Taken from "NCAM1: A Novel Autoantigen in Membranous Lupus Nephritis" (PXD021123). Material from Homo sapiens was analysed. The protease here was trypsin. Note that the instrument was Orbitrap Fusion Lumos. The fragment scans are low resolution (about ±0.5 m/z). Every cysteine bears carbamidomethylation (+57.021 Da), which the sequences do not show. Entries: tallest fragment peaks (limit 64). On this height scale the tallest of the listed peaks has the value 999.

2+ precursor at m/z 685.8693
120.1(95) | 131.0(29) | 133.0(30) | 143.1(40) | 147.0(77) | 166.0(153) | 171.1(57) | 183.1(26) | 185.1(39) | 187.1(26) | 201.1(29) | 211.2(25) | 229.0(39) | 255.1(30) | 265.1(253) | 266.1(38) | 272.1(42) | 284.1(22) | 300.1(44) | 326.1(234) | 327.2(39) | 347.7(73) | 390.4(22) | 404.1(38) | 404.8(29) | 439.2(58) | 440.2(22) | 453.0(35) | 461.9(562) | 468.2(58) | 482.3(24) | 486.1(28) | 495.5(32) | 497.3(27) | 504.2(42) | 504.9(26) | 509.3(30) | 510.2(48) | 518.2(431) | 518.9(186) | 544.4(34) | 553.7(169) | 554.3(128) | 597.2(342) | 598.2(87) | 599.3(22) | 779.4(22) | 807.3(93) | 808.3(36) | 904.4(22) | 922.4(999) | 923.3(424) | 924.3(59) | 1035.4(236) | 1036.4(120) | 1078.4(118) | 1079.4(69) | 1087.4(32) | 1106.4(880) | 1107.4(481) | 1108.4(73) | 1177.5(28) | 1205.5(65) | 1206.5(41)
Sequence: DRPVEPLDLAVF
Confidence: 0.99
Formula: C63H99N15O19
Error: -0.1 ppm
Bonds covered: 8 of 11
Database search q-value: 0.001
Precursor neutral mass: 1369.724 Da
Peptide ends: one end was not made by the enzyme
Residues the ladder does not order: D1-R2, P3-V4, P6-L7
Assigned peaks:
922.4 → b8
1106.4 → b10
461.9 → b8^2
1107.4 → b10 iso1
518.2 → b9^2
923.3 → b8 iso1
597.2 → b5
265.1 → y2
1035.4 → b9
553.7 → b10^2
166.0 → y1
1036.4 → b9 iso1
1078.4 → a10
120.1 → imm. F
807.3 → b7
598.2 → b5 iso1
1205.5 → b11
468.2 → b4
272.1 → b2
1206.5 → b11 iso1
808.3 → b7 iso1
255.1 → b2-NH3
904.4 → b8-H2O
779.4 → a7